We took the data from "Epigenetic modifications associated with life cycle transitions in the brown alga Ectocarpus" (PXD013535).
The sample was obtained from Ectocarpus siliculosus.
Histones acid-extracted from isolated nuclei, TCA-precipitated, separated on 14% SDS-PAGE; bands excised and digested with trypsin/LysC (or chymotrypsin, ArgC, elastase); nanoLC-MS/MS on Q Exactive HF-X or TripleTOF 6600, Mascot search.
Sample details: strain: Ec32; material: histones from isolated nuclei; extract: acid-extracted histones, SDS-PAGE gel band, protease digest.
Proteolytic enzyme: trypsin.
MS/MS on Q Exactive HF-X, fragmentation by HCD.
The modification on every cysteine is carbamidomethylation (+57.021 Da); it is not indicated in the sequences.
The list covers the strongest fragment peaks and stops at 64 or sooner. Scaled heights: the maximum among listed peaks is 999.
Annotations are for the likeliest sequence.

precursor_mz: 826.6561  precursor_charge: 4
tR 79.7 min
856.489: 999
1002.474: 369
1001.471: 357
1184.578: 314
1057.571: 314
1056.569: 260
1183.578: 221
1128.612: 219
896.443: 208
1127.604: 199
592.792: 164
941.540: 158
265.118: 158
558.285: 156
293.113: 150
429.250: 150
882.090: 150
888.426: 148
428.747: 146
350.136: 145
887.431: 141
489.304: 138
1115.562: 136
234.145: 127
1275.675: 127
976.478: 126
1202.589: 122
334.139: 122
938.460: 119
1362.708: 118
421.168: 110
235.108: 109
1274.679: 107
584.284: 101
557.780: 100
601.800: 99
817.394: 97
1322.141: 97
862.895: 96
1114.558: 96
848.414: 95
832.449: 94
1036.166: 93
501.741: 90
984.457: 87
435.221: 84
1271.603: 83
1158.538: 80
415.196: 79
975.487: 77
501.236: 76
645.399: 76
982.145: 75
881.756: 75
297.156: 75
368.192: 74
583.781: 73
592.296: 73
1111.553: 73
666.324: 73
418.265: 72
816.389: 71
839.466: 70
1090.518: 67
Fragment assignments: {"832.449": "y6-64", "881.756": "y22(3+)", "882.090": "y22(3+) iso1", "896.443": "y6", "938.460": "y24(3+)", "1111.553": "y8", "1271.603": "y21(2+)", "1322.141": "y22(2+)"}
Candidate peptides:
1) VVYEGLTGGLDFLKDDENINSQPFM(+15.99)RW(+15.99)K	25%
2) VVYEGLTGGLDFLKDDENINSQP(+15.99)FM(+15.99)RWK	10%
Positional isomers that this scan does not fully resolve.